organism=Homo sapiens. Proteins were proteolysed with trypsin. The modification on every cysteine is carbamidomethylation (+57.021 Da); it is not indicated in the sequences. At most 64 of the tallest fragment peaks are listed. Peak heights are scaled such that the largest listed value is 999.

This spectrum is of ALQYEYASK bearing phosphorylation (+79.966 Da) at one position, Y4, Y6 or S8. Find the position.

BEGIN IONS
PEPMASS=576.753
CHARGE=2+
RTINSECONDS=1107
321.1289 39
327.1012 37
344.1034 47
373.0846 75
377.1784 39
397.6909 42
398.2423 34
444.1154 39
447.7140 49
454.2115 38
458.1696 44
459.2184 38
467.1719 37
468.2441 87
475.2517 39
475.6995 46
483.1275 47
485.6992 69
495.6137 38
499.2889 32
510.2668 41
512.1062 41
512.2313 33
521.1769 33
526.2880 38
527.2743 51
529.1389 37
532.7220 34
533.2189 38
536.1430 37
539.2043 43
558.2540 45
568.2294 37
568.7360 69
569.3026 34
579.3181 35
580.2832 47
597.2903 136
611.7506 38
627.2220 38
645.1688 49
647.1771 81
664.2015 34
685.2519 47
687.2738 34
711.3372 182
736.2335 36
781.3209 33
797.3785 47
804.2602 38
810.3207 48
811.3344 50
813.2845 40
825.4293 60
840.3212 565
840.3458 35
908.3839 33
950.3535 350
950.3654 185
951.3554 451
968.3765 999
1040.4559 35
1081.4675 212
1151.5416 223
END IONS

ALQY(+79.97)EYASK, with Y4 as the site. The signal assigned to y4 at 468.2441, y5 at 597.2903 and b5 at 685.2519 is compatible with Y4 and not with Y6. The evidence from y4 at 468.2441, y5 at 597.2903 and b5 at 685.2519 fits Y4 and not S8.

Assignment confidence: 99%
What each peak is:
| m/z | ion |
|---|---|
| 468.2441 | y4 |
| 532.7220 | y8-NH3++ |
| 533.2189 | y8-NH3++ isotope |
| 536.1430 | Y(+79.97)EY internal |
| 568.2294 | prec-NH3++ |
| 597.2903 | y5 |
| 664.2015 | QY(+79.97)EY internal |
| 685.2519 | b5 |
| 840.3212 | y6 |
| 950.3654 | y7-H2O |
| 951.3554 | y7-NH3 |
| 968.3765 | y7 |
| 1081.4675 | y8 |